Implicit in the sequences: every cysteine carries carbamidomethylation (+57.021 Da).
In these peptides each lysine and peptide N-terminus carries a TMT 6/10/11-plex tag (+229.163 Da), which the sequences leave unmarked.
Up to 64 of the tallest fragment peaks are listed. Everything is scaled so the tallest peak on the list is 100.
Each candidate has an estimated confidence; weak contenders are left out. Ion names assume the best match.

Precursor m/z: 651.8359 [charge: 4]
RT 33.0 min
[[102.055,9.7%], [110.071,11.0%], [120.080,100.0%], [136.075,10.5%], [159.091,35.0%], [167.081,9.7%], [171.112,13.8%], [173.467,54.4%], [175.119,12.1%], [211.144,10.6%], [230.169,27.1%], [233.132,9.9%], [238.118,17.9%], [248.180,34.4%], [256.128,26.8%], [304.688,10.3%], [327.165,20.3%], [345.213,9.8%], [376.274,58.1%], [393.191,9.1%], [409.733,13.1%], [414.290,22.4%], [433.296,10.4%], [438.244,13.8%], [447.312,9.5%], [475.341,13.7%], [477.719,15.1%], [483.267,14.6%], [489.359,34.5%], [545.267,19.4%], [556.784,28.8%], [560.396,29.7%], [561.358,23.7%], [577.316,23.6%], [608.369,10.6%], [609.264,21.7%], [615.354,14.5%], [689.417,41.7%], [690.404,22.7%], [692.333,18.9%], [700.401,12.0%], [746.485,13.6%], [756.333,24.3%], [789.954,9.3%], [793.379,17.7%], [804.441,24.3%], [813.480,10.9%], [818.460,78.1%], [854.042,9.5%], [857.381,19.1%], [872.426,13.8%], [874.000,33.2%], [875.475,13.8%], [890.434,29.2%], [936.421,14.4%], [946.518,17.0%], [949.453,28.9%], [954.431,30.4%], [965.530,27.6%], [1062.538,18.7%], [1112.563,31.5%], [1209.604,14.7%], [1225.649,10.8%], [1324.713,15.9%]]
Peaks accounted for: 175.12 y1 +R, 393.19 y3 +AM[Oxidation], 609.26 y5 +SE, 756.33 y6 +F, 857.38 y7 +T, 954.43 y8 +P, 477.72 y8++, 414.29 b2 +LA, 561.36 b3 +F, 689.42 b4 +Q, 818.46 b5 +E, 965.53 b6 +F, 1112.56 b7 +M[Oxidation], 1225.65 b8 +I, 1324.71 b9 +V, 545.27 y5-CH4SO, 692.33 y6-CH4SO, 793.38 y7-CH4SO, 890.43 y8-CH4SO, 936.42 y8-H2O, 238.12 internal PSA-H2O, 256.13 internal PSA, 327.17 internal PSAA, 102.06 E immonium, 120.08 F immonium, 230.17 intact tag
Top hit: LAFQEFM[Oxidation]IVPSAAPTFSEAM[Oxidation]R
P(correct): 90%
Close rivals: nothing close
PTMs: oxidation on M7 and oxidation on M20
Molecular formula: C115[13C]4H183N26[15N]O34S2
Calculated mass: 2603.2967 Da
Precursor error: +6.8 ppm
Explained intensity: 49%
Backbone bonds with an ion: 14 of 20
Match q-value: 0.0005
From protein: Enolase (CTHT_0067300, G0SGR6)
Location: 164-184
Species: Chaetomium thermophilum
Neutral mass: 2603.314 Da
Residues the ladder does not order: L1-A2, P10-A13, S17-E18, A19-M20

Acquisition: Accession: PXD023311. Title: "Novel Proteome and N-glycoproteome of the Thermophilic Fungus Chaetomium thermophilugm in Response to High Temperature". The sample analysed here came from Thermochaetoides thermophila. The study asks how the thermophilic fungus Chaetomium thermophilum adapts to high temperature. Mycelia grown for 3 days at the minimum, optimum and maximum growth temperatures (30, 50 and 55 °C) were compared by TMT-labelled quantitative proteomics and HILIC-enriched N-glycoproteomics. The protease used was trypsin. Recorded with HCD fragmentation (instrument: Q Exactive Plus).